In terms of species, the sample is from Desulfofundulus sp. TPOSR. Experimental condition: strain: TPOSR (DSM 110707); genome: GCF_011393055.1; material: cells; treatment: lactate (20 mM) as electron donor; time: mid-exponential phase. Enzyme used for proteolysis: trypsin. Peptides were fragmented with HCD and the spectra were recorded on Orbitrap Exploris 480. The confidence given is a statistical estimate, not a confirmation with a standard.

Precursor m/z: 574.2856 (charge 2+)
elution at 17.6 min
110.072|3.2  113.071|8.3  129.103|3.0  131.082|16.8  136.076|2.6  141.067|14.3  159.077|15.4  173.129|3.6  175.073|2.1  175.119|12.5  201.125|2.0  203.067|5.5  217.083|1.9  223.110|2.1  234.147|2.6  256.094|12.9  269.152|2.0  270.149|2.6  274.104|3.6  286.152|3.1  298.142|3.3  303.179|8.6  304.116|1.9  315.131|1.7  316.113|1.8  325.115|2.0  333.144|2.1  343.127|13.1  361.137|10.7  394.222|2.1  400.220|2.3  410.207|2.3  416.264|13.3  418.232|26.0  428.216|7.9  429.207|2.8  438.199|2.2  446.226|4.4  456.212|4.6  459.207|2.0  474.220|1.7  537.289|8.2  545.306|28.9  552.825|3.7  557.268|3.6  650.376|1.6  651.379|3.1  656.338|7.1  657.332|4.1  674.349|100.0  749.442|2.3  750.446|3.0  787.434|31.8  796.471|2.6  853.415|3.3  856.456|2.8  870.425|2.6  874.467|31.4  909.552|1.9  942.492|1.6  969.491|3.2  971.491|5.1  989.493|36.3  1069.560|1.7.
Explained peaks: 175.119 y1 | 303.179 y2 | 416.264 y3 | 545.306 y4 | 674.349 y5 | 787.434 y6 | 394.222 y6²⁺ | 874.467 y7 | 989.493 y8 | 159.077 b2 | 274.104 b3 | 361.137 b4 | 474.220 b5 | 286.152 y2-NH3 | 656.338 y5-H2O | 856.456 y7-H2O | 971.491 y8-H2O | 141.067 b2-H2O | 256.094 b3-H2O | 343.127 b4-H2O | 456.212 b5-H2O | 131.082 a2 | 333.144 a4 | 446.226 a5 | 173.129 internal-SI-CO | 175.073 internal-DS-CO | 201.125 internal-SI | 203.067 internal-DS | 217.083 internal-TD | 304.116 internal-TDS | 459.207 internal-SIEE
Candidate sequences:
#1 GTDSIEEIQR (confidence 0.99)
Modifications: none
Molecular formula: C46H78N14O20
Precursor error: +4.3 ppm
Intensity explained: 76%
Backbone bonds with an ion: 8 of 9
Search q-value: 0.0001
From protein: Guanylate kinase (gmk, A0A1M6BQT3)
Observed mass: 1146.557 Da
Residues the ladder does not order: G1-T2